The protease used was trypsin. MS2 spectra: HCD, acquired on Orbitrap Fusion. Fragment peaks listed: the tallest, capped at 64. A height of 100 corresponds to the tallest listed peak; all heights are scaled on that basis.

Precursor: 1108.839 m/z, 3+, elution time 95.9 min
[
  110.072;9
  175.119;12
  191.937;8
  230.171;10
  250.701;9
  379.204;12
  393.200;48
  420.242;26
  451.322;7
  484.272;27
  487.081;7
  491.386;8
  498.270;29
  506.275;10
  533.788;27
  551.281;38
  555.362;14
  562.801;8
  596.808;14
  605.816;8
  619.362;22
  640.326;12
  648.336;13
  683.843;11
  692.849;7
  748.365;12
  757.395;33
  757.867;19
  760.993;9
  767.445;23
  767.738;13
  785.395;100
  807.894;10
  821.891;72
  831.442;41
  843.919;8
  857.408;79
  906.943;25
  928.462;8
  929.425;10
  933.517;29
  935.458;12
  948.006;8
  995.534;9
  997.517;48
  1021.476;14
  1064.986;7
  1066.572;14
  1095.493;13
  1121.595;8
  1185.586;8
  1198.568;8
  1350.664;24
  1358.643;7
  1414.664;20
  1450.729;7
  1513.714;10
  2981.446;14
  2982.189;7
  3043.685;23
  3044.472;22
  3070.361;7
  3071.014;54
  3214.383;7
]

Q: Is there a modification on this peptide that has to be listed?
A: Yes. Modification entry: a TMTpro tag on the N-terminus, phosphorylation on S22 and oxidation on M27.

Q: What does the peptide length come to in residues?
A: The peptide has 29 residues.

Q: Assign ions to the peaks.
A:
110.072: immonium H
175.119: y1
393.200: b4^2+
420.242: b1
498.270: b6^2+
506.275: y4
533.788: b7^2+
551.281: b2
555.362: y5-CH4SO
596.808: b9-H2O^2+
605.816: b9^2+
619.362: y5
640.326: b10-H2O^2+
648.336: b3
683.843: b11-H2O^2+
692.849: b11^2+
748.365: b12-H2O^2+
757.395: a4
767.445: y7-CH4SO
785.395: b4
821.891: b13^2+
831.442: y7
857.408: b14^2+
906.943: b15^2+
935.458: b16^2+
995.534: b6
997.517: y9-H3PO4
1021.476: b18^2+
1064.986: b19^2+
1066.572: b7
1095.493: y9
1185.586: y11-H3PO4
1198.568: b22-H3PO4^2+
1414.664: y14-H3PO4
1513.714: b12

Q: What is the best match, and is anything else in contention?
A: [TMTpro]-DMPHPLAGSSSEEAVGGDSTPS[Phospho]PDLLM[Oxidation]AR (0.99)

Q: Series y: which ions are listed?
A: y1, y4, y5, y7 and y9.

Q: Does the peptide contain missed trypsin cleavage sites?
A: Missed cleavages: none.

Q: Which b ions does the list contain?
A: b1, b2, b3, b4, b6, b7, b9, b11, b12, b13, b14, b15, b16, b18 and b19.

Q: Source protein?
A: Sorting nexin-30 (Snx30, Q8CE50), residues 19 to 47.